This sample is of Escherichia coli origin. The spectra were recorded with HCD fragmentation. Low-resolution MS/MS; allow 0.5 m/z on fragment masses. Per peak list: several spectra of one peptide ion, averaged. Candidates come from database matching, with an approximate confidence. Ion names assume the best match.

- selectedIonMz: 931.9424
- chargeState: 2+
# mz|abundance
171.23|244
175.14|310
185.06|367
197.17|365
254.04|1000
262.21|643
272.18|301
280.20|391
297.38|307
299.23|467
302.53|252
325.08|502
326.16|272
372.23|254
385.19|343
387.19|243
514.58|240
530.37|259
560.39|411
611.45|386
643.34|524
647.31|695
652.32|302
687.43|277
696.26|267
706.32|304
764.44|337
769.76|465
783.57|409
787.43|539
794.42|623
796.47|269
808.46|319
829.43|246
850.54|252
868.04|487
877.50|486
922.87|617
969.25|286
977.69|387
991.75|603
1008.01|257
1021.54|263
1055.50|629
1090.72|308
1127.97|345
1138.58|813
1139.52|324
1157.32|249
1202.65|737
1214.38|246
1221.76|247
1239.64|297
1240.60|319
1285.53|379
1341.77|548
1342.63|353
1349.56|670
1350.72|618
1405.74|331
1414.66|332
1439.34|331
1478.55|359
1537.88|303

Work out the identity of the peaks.
175.14 (y1 +R), 262.21 (y2 +S), 560.39 (y6), 647.31 (y7 +S), 794.42 (y8 +F), 1055.50 (y10 +NM(+15.99)), 1202.65 (y11 +F), 1349.56 (y12 +M(+15.99)), 1478.55 (y13 +E), 796.47 (y14++ +I), 272.18 (b3 +GTI), 385.19 (b4 +I), 514.58 (b5 +E), 808.46 (b7 +M(+15.99)F), 643.34 (b6-H2O), 922.87 (precursor-H2O++), 1350.72 (y12 iso1)

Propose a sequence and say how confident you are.
GTIIEM(+15.99)FNM(+15.99)FSGGALSR, probability 99%

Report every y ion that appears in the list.
y1, y2, y6, y7, y8, y10, y11, y12, y13 and y14.